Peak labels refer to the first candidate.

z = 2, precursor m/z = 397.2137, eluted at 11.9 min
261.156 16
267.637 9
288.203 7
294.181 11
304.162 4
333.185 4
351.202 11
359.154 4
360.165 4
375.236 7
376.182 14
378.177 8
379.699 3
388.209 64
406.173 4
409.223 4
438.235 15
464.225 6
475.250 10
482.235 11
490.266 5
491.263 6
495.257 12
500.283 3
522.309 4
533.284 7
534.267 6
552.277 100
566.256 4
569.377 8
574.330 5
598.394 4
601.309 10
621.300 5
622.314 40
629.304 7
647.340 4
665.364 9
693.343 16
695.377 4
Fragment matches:
y2 294.18
y3 351.20
y4 438.24
y5 495.26
y6 552.28
y7 665.36
y7++ 333.19
y6-H2O 534.27
y6-H2O++ 267.64
b6-H2O 482.24
b7-H2O 629.30
precursor-H2O++ 388.21
Suggested sequence: QLGGSGFK
Estimated confidence: 0.99
Molecular formula: C35H56N10O11
Mass error: -0.2 ppm
Precursor neutral mass: 792.413 Da
Stretches of unproven order: F7-K8

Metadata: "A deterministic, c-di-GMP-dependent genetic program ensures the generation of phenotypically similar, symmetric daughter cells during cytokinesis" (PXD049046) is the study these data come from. Organism(s): Myxococcus xanthus. Conditions of this sample: material: cells; treatment: biotin 100 µM and cephalexin 35 µg/ml; time: 4 h; medium: 1% CTT liquid medium; extract: streptavidin enrichment of biotinylated proteins, on-bead tryptic digest. Digestion of the proteins employed trypsin. Instrument and fragmentation method: Orbitrap Exploris 480, HCD.